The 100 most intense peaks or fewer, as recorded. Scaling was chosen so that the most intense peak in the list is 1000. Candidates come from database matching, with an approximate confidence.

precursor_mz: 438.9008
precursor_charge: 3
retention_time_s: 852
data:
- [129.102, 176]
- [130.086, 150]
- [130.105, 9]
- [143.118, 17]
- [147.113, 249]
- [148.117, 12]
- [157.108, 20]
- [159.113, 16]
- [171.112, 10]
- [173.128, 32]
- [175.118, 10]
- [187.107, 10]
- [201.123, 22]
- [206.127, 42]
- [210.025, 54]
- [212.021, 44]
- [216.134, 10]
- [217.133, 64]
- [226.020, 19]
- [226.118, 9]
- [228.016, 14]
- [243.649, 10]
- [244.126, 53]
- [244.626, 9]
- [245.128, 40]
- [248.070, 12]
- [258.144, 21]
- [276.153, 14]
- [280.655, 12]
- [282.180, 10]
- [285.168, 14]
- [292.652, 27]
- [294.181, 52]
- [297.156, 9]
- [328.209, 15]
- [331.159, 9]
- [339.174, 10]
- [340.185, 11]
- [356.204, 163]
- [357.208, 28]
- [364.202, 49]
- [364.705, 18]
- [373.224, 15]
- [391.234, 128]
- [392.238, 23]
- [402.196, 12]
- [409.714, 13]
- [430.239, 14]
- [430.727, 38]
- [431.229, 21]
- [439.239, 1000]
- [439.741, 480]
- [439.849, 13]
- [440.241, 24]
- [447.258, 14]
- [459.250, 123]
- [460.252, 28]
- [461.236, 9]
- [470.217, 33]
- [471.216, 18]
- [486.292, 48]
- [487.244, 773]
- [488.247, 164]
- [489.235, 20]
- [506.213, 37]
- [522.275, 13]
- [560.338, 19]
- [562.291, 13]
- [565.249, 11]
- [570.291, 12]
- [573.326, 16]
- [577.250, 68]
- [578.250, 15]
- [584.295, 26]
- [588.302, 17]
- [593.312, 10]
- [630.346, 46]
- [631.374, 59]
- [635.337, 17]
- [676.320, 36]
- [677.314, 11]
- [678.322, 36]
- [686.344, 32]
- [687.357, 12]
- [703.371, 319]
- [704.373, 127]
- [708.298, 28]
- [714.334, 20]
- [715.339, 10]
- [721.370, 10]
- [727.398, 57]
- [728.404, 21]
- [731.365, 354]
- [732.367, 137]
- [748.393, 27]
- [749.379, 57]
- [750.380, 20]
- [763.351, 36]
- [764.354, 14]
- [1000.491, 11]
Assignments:
ion	m/z
y1 +K	147.113
y2 +E	276.153
y4 +PL	486.292
y4 2+	243.649
y5 +S	573.326
y6 +G	630.346
y7 +P	727.398
y7 2+	364.202
y10 +DAS	1000.491
b2 +VS	187.107
b6	588.302
y1-H2O	129.102
y1-NH3	130.086
y2-H2O	258.144
b6-H2O	570.291
a2	159.113
y1-H2O 13C	130.105
y1 13C	148.117
y7 2+ 13C	364.705
y7 13C	728.404
Assignment: VSKDASPGSPLEK
Certainty: 0.99
Next best: none in contention
Formula: C56H95N15O21
Monoisotopic mass: 1313.6827 Da
Precursor mass error: -1.6 ppm
Intensity explained: 15%
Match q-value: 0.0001
Protein: Hydroxymethylglutaryl-CoA synthase, mitochondrial (Hmgcs2, P54869)
Order not shown by the fragments: V1-S2, D4-S6, P10-L11
Another precursor seems to contribute: RQAMPFK/2 at m/z 439.24, with b2 285.168, y2 294.181, b3 356.204, y3 391.234, b4 487.244, y4 522.275, b5 584.295, y5 593.312, y6 721.370, b6 731.365

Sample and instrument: Derived from Mus musculus. Sample conditions: material: liver; time: adult; extract: 80S ribosome (monosome) proteins. The peptides come from proteins digested with trypsin. Setup: Orbitrap Fusion Lumos, HCD.